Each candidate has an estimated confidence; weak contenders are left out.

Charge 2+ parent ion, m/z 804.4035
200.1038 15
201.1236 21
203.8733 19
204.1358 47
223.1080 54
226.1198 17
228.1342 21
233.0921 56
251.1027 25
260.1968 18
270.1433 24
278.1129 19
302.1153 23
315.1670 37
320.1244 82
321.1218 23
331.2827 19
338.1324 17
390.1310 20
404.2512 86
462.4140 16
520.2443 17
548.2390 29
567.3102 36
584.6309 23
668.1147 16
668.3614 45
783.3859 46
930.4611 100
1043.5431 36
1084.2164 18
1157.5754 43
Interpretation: YSSLNLFDTYK(+72.02)GK (0.75)
Measured neutral mass: 1606.792 Da
Peak assignments: 201.1236 internal SL | 204.1358 y2 | 223.1080 a2 | 228.1342 internal LN | 233.0921 b2-18 | 251.1027 b2 | 315.1670 internal SLN | 320.1244 b3-18 | 338.1324 b3 | 404.2512 y3 | 548.2390 b5-17 | 567.3102 y4 | 668.3614 y5 | 783.3859 y6 | 930.4611 y7 | 1043.5431 y8 | 1157.5754 y9

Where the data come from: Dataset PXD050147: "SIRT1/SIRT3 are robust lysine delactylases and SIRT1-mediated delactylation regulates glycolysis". The analysed material came from Homo sapiens. Conditions of this sample: strain: HepG2; material: cells; health: hepatoblastoma; genotype: SIRT1 knockout; extract: lysine lactylation peptide enrichment (pan anti-Kla). Enzymatic digestion was performed using trypsin. Fragmentation by HCD; spectra measured on Q Exactive HF.